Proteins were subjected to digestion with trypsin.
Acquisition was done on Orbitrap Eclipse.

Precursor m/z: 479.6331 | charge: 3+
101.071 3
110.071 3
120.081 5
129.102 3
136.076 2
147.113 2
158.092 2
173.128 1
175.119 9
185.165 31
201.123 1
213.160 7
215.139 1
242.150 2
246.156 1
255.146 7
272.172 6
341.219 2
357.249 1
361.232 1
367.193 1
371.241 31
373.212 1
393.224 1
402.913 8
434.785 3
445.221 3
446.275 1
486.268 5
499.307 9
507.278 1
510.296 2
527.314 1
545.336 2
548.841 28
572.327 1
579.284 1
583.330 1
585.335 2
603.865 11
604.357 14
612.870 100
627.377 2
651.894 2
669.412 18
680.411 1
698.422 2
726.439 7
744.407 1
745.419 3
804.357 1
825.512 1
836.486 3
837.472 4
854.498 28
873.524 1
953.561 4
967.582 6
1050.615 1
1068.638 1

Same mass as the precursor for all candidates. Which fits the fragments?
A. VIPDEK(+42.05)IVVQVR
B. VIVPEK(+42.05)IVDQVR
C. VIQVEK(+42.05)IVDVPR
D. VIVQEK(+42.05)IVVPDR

C, sequence VIQVEK(+42.05)IVDVPR.

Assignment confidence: high
Matched peaks: 612.870: y10 2+; 185.165: a2; 371.241: y3; 548.841: y9 2+; 669.412: y11 2+; 604.357: y10-NH3 2+; 603.865: y10-H2O 2+; 175.119: y1; 499.307: y8 2+; 255.146: y2-NH3; 213.160: b2; 272.172: y2; 486.268: y4; 101.071: imm. Q; 434.785: y7 2+; 242.150: IQ internal; 585.335: y5; 698.422: y6; 341.219: b3; 158.092: y1-NH3; 680.411: y6-H2O; 361.232: b6-H2O 2+